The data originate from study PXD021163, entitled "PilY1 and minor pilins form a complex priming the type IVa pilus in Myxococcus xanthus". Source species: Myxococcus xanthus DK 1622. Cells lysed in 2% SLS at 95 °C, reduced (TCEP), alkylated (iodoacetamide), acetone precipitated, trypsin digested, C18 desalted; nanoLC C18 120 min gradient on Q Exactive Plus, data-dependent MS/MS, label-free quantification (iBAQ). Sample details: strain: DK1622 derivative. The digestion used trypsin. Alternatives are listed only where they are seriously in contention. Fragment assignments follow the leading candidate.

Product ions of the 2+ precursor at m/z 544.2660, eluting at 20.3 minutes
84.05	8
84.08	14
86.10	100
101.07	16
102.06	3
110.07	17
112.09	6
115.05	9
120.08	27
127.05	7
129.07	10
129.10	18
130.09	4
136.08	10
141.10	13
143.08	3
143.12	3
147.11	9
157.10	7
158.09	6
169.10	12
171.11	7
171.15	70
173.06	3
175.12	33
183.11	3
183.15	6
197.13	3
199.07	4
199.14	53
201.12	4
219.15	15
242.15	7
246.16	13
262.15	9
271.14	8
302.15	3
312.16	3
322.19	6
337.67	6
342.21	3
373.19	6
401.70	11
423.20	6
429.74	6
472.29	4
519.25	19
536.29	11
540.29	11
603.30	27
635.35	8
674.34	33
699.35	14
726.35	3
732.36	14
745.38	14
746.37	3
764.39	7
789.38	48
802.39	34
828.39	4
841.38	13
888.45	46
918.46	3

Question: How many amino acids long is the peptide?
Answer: It contains 11 residues.

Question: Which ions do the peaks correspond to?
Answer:
y1	175.12
y2	322.19
y5	603.30
y5++	302.15
y6	674.34
y6++	337.67
y7	745.38
y7++	373.19
y8	802.39
y8++	401.70
b2	173.06
y1-NH3	158.09
int. LGA	242.15
immonium L/I	86.10
immonium H	110.07
immonium R-NH3	112.09
immonium F	120.08

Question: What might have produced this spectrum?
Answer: GDLGAAGSHFR
Match confidence: 0.99
Lower-ranked matches: nothing close

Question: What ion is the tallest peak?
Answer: The identity of the m/z 86.10 peak is immonium L/I: the immonium ion of leucine or isoleucine.

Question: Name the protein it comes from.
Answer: FHA domain/tetratricopeptide repeat protein (MXAN_2520, Q1D9D4), residues 623 to 633.